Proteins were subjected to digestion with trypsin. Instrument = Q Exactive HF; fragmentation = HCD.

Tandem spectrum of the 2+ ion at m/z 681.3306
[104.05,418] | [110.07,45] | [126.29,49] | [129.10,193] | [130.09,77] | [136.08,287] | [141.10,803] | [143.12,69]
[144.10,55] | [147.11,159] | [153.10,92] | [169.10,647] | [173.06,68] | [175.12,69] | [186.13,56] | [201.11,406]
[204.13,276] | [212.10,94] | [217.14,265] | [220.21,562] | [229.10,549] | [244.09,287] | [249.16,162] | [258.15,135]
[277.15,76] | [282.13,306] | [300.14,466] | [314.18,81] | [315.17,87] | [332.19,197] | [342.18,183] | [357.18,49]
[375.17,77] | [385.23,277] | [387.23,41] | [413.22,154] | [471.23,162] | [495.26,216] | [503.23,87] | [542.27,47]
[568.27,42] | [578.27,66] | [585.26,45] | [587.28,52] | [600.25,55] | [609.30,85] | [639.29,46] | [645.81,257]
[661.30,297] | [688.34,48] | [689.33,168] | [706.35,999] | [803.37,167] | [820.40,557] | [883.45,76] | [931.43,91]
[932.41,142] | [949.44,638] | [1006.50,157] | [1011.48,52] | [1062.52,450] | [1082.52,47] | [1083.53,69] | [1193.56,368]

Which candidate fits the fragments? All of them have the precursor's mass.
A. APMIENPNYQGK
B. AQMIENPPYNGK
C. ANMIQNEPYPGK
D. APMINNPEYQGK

Answer: A, APMIENPNYQGK. Matched b and y ions stand at 15 for A, 3 for B, 3 for C and 11 for D.

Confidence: firm
Matched peaks:
- 104.05: imm. M
- 129.10: y1-H2O+
- 130.09: y1-NH3+
- 136.08: imm. Y
- 141.10: a2+
- 147.11: y1+
- 169.10: b2+
- 186.13: y2-H2O+
- 201.11: internal PM-CO
- 204.13: y2+
- 212.10: internal NP
- 229.10: internal PM
- 244.09: internal EN
- 282.13: b3-H2O+
- 300.14: b3+
- 314.18: y3-H2O+
- 315.17: y3-NH3+
- 332.19: y3+
- 342.18: internal PMI
- 357.18: internal IEN
- 375.17: internal PNY
- 385.23: a4+
- 413.22: b4+
- 471.23: internal PMIE
- 495.26: y4+
- 503.23: internal PNYQ
- 542.27: b5+
- 609.30: y5+
- 639.29: b6-NH3+
- 645.81: y11++
- 689.33: y6-NH3+
- 706.35: y6+
- 803.37: y7-NH3+
- 820.40: y7+
- 931.43: y8-H2O+
- 932.41: y8-NH3+
- 949.44: y8+
- 1062.52: y9+
- 1193.56: y10+